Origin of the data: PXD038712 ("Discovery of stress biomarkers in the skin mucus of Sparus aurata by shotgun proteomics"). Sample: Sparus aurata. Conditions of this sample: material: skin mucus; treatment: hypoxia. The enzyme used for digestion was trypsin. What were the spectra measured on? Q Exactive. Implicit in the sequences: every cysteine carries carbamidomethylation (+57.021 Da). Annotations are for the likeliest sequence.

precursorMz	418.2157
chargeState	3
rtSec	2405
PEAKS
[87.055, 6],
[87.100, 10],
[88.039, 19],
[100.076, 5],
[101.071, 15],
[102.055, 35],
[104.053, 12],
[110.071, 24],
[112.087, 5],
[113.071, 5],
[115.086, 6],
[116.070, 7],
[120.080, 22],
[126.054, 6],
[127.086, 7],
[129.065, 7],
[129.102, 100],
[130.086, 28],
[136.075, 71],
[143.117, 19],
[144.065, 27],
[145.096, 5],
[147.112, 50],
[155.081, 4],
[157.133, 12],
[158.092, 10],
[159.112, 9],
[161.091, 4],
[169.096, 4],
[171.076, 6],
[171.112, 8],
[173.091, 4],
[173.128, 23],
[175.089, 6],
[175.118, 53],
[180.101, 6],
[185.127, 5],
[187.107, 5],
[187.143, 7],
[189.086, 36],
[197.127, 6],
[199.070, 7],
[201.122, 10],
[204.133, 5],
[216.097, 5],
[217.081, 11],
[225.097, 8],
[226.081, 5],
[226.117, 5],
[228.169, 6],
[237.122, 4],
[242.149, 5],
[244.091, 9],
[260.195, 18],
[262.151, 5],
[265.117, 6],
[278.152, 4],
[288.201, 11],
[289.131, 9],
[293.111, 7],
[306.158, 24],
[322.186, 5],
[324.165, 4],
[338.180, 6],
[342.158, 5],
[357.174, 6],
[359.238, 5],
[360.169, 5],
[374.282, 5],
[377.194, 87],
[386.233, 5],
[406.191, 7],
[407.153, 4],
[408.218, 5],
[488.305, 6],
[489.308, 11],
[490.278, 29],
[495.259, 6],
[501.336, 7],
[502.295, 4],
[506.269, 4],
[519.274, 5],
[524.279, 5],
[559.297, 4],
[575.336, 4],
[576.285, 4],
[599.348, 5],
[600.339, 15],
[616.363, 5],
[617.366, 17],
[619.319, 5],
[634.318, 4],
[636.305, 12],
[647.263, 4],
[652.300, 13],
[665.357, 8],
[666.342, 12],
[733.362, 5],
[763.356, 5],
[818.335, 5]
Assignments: {"175.118": "y1 +R", "306.158": "y2 +M", "377.194": "y3 +A", "490.278": "y4 +L", "619.319": "y5 +E", "733.362": "y6 +N", "228.169": "b2 +VK", "634.318": "b5 +YEN", "763.356": "b6 +E", "158.092": "y1-NH3", "289.131": "y2-NH3", "360.169": "y3-NH3", "357.174": "NEL internal", "407.153": "YEN internal", "87.055": "immonium N", "102.055": "immonium E", "104.053": "immonium M", "112.087": "immonium R-NH3", "136.075": "immonium Y"}
Peptide call: VKYENELAMR
Certainty: almost certain
Mods: none
Error: -2.3 ppm
Matched intensity: 31%
Bonds covered: 7 of 9
From protein: Keratin, type I cytoskeletal 13-like (LOC115575999, A0A671WD04)
Protein's organism: Sparus aurata
Precursor neutral mass: 1251.625 Da
Stretches of unproven order: V1-K2, Y3-E4